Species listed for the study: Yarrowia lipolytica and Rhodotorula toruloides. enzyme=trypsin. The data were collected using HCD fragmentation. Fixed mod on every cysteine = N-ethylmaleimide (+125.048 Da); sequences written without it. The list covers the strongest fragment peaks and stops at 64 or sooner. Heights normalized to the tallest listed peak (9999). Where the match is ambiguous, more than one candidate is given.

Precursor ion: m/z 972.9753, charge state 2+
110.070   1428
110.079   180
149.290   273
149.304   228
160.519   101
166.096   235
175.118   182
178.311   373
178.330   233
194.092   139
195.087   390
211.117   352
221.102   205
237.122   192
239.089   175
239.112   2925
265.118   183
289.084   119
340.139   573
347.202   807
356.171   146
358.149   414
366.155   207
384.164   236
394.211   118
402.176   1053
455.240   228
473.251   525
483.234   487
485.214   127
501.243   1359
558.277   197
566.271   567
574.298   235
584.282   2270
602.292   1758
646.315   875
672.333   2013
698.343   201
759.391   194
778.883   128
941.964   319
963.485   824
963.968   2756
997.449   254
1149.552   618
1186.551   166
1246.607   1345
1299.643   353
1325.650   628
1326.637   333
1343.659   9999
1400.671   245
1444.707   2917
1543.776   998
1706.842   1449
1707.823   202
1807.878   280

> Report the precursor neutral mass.
Using (m/z − 1.00728) × 2, the mass is 1943.936 Da.

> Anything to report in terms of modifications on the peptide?
Nope.

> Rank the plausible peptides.
- HTYVTPPGEGFLPSDTAR (0.99)

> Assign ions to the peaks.
  110.070 Imm-H
  175.118 y1
  211.117 a2
  221.102 b2-H2O
  237.122 int TY-CO
  239.112 b2
  265.118 int TY
  347.202 y3
  384.164 b3-H2O
  402.176 b3
  473.251 a4
  483.234 b4-H2O
  501.243 b4
  566.271 y11-H2O²⁺
  574.298 a5
  584.282 b5-H2O
  602.292 b5
  646.315 y6
  672.333 y13²⁺
  759.391 y7
  963.485 y9
  963.968 prec-H2O²⁺
  1149.552 y11
  1186.551 b11
  1246.607 y12
  1299.643 b12
  1325.650 y13-H2O
  1326.637 y13-NH3
  1343.659 y13
  1444.707 y14
  1543.776 y15
  1706.842 y16
  1807.878 y17